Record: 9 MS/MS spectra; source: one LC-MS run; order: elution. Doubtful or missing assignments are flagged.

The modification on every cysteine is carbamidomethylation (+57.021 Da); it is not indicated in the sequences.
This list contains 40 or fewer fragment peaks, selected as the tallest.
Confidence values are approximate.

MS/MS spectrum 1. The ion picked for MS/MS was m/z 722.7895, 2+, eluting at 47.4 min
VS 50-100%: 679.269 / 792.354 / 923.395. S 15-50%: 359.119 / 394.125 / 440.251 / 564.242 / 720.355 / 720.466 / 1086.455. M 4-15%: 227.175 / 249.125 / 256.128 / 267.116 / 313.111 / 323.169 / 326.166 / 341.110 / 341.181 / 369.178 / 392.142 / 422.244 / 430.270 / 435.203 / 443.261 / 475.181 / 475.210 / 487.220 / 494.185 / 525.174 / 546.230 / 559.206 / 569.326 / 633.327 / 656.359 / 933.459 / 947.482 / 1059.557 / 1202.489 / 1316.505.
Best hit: GAN[Deamidated]DYMLDEMER
Probability correct: 0.98
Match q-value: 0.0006
Peaks accounted for: 792.354 y6 | 923.395 y7 | 679.269 y5 | 1086.455 y8 | 564.242 y4 | 359.119 b4 | 394.125 int. N[Deamidated]DY | 1316.505 y10 | 546.230 y4-H2O | 435.203 y3 | 341.110 b4-H2O

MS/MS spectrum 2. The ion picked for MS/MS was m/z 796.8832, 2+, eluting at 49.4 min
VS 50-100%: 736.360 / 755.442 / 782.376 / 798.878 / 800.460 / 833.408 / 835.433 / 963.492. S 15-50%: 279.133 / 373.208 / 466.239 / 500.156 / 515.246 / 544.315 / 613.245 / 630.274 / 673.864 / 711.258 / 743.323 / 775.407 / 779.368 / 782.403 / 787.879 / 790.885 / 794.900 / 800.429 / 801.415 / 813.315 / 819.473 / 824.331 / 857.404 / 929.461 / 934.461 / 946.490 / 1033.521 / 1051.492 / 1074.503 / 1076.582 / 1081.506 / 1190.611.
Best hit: N[Deamidated]GETNIQVTTDLMR
Probability correct: 0.85
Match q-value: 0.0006
Peaks accounted for: 963.492 y8 | 736.360 y6 | 835.433 y7 | 630.274 b6 | 613.245 b6-NH3 | 857.404 b8 | 1190.611 y10 | 1076.582 y9 | 787.879 precursor-H2O++ | 500.156 b5-NH3

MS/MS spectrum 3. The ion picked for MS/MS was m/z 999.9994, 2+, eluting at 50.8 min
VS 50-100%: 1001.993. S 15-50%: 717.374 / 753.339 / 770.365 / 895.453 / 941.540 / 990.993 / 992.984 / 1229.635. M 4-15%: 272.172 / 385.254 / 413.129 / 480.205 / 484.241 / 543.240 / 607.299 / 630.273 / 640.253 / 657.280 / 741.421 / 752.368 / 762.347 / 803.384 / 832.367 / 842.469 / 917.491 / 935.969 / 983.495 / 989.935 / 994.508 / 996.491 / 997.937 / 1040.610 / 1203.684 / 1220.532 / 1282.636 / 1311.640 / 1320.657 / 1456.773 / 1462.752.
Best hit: QN[Deamidated]GELNLPGSASLPSSGIEK
Probability correct: 0.80
Peaks accounted for: 1229.635 y13 | 753.339 b7-NH3 | 717.374 y7 | 990.993 precursor-H2O++ | 770.365 b7 | 640.253 b6-NH3 | 543.240 b5 | 1282.636 b13 | 1456.773 y15 | 657.280 b6 | 413.129 b4-NH3 | 935.969 y19++ | 917.491 y9

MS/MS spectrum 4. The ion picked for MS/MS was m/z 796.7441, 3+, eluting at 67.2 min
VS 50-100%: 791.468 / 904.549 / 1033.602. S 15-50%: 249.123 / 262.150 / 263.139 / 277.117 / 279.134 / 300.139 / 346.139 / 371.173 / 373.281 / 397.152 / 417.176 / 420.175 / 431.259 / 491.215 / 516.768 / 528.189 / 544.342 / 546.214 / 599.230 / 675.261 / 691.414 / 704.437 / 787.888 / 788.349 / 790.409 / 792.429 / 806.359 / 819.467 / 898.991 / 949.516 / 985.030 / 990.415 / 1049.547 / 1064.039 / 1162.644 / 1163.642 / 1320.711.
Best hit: [Acetyl]-TFEATNVFEHLVSIGVKPDSR
Probability correct: 0.35
Peaks accounted for: 1049.547 y19++ | 949.516 y17++ | 262.150 y2 | 985.030 y18++ | 792.429 y14++ | 263.139 a2 | 1064.039 b19++ | 420.175 b3 | 491.215 b4 | 898.991 y16++ | 788.349 b7-NH3

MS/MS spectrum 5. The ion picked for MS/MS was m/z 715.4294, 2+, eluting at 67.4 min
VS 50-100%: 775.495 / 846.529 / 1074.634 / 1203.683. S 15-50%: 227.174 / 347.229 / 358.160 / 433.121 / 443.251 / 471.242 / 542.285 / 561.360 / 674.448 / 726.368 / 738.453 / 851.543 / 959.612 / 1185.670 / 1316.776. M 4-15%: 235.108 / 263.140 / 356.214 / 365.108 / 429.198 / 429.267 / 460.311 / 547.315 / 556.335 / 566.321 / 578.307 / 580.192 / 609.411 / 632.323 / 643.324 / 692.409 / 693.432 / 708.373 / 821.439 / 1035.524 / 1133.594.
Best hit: ILEDLATLTLLSK
Probability correct: 0.99
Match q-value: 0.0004
Peaks accounted for: 1203.683 y11 | 1074.634 y10 | 846.529 y8 | 775.495 y7 | 959.612 y9 | 561.360 y5 | 358.160 int. LED | 1316.776 y12 | 471.242 b4 | 674.448 y6 | 443.251 a4 | 1185.670 y11-H2O | 227.174 b2 | 347.229 y3 | 356.214 b3 | 429.198 int. EDLA | 460.311 y4 | 566.321 b5-H2O | 429.267 int. TLTL

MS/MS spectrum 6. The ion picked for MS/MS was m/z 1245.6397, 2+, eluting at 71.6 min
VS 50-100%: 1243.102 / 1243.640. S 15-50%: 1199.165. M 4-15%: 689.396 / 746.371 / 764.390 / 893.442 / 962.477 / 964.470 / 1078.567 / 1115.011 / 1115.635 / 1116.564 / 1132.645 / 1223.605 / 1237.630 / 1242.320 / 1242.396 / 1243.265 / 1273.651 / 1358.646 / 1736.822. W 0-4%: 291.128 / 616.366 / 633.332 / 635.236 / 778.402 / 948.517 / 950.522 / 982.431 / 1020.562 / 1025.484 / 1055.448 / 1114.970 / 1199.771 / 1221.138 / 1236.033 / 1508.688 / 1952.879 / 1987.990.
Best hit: [Delta:H(2)C(2)]-TNDLAGDGTTTSVVLAQGFIAEGVK
Probability correct: 0.30
Peaks accounted for: 1116.564 y23-NH3++ | 1358.646 b14 | 1132.645 y11 | 1987.990 b20 | 616.366 y6 | 948.517 y9

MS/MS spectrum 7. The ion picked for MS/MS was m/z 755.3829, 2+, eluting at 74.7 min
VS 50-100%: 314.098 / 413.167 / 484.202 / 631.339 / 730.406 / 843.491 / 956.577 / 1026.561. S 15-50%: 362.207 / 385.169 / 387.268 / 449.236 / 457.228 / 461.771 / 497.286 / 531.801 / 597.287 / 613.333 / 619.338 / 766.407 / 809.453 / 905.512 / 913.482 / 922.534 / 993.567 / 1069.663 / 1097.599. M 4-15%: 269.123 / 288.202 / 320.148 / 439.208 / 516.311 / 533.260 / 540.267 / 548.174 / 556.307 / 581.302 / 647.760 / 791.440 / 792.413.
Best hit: [Delta:H(2)C(2)]-DGDVALFFGLSGTGK
Probability correct: 0.90
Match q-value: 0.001
Peaks accounted for: 314.098 b3 | 413.167 b4 | 484.202 b5 | 1026.561 y10 | 913.482 y9 | 1097.599 y11 | 766.407 y8 | 619.338 y7 | 385.169 a4 | 597.287 b6 | 362.207 y4 | 449.236 y5

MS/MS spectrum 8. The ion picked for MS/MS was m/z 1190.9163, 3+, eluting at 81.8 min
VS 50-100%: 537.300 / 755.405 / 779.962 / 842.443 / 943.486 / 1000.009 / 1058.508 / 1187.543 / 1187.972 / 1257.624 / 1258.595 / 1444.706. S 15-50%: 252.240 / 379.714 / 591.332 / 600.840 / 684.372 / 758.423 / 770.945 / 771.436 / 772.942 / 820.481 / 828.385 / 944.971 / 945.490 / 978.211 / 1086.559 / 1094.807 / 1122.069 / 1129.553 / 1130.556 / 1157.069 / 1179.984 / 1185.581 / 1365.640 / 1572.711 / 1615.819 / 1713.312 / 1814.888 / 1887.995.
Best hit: LISTETINQSEVEAVEAALNEAEADTSAFQYVK
Probability correct: 0.90
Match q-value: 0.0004
Peaks accounted for: 1058.508 y9 | 842.443 y7 | 537.300 y4 | 943.486 y8 | 755.405 y6 | 1258.595 y11 | 1444.706 b13 | 684.372 y5 | 758.423 b7 | 1130.556 y10 M+1 | 1572.711 y14 | 1129.553 y10 | 1814.888 b17

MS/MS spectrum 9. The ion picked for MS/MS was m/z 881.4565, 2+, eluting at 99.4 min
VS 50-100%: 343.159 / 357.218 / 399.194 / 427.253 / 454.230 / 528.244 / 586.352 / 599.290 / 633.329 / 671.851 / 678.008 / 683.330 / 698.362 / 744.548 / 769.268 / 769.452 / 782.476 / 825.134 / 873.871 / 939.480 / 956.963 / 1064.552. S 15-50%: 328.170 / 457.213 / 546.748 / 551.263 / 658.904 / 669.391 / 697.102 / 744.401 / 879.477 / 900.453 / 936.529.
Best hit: [Delta:H(2)C(2)]-MGLEAAVEATLEFLNK
Probability correct: 0.40
Peaks accounted for: 698.362 b7 | 528.244 b5 | 599.290 b6 | 1064.552 y9 | 633.329 y5-NH3 | 357.218 y3-NH3 | 457.213 b4 | 328.170 b3

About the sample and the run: The origin of the sample is Arabidopsis thaliana. Conditions of this sample: extract: IgG bead affinity purification, in-gel tryptic digest. The digestion used trypsin. The instrument in this experiment was maXis.